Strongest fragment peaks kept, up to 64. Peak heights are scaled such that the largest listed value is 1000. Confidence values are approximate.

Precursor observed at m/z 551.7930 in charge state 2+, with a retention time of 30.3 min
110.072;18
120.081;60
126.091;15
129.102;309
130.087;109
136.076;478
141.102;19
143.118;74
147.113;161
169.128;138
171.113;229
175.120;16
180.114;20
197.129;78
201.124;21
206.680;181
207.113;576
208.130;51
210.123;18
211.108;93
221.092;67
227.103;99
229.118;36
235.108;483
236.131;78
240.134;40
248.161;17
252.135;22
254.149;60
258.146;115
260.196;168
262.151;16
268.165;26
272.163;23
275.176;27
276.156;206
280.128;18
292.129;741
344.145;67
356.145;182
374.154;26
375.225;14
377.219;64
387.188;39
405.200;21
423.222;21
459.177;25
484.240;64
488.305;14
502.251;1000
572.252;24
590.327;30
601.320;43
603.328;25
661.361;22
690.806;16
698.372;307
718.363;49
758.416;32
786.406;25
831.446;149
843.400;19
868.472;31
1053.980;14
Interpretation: AYGLPVPEEK
Match probability: 0.99
Not ruled out: n/a
Modifications: none; Monoisotopic mass: 1101.5706 Da; Precursor error: +0.7 ppm; Matched intensity: 76%; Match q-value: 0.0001; Protein match: Acetate--CoA ligase [ADP-forming] II subunit beta (acdBII, Q8TZY8); Measured neutral mass: 1101.571 Da; Stretches of unproven order: A1-Y2
Fragment annotation:
- 129.102: y(1)-H2O
- 130.087: y(1)-NH3
- 136.076: imm(Y)
- 143.118: internal-GL-CO
- 147.113: y(1)
- 171.113: internal-GL
- 197.129: internal-PV
- 207.113: a(2)
- 221.092: internal-YG
- 227.103: internal-PE
- 235.108: b(2)
- 258.146: y(2)-H2O
- 268.165: internal-GLP
- 276.156: y(2)
- 292.129: b(3)
- 356.145: internal-PEE
- 387.188: y(3)-H2O
- 405.200: y(3)
- 423.222: internal-PVPE
- 484.240: y(4)-H2O
- 502.251: y(4)
- 601.320: y(5)
- 698.372: y(6)
- 868.472: y(8)

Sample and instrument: Biological source: Pyrococcus furiosus. Recorded for this sample: material: His-tag affinity eluate from cell lysate; genotype: His-tagged rpoD (RNA polymerase subunit D); treatment: pulldown bait: His-tagged RNA polymerase; time: 12 hours growth; medium: half-strength SME with yeast extract, peptone, pyruvate; setting: 95 °C, anaerobic. Protease: trypsin. The instrument in this experiment was Q Exactive HF.